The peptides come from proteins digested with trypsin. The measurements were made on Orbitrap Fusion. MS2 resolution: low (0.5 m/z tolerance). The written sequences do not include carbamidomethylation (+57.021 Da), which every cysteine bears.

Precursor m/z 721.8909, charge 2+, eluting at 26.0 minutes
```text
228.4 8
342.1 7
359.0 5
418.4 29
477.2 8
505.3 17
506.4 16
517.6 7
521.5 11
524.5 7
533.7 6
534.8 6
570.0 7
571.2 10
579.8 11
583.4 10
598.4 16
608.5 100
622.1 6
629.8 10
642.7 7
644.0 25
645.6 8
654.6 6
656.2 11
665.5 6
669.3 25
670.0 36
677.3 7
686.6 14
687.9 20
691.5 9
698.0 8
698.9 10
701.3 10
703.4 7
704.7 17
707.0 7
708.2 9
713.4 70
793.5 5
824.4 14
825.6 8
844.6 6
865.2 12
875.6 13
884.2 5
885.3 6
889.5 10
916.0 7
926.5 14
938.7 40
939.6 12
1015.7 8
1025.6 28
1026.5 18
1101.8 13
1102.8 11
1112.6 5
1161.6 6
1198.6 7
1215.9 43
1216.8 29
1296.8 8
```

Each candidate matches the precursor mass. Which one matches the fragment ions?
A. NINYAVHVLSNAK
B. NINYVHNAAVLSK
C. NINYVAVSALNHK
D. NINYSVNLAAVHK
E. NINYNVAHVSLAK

Option E. Match counts for b and y ions: 8 for A, 10 for B, 9 for C, 9 for D and 15 for E.

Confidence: 99%
Assignments: {"y_11^2": 608.5, "y_11": 1215.9, "y_9": 938.7, "y_11 iso1": 1216.8, "y_4": 418.4, "b_9": 1025.6, "b_9 iso1": 1026.5, "b_4": 505.3, "y_8": 824.4, "b_8": 926.5, "y_10": 1101.8, "y_9 iso1": 939.6, "y_10 iso1": 1102.8, "y_12-H2O^2": 656.2, "b_6-NH3": 701.3, "b_2": 228.4, "b_12": 1296.8, "b_3": 342.1, "y_11-NH3": 1198.6, "y_5": 517.6, "y_6": 654.6, "b_10": 1112.6}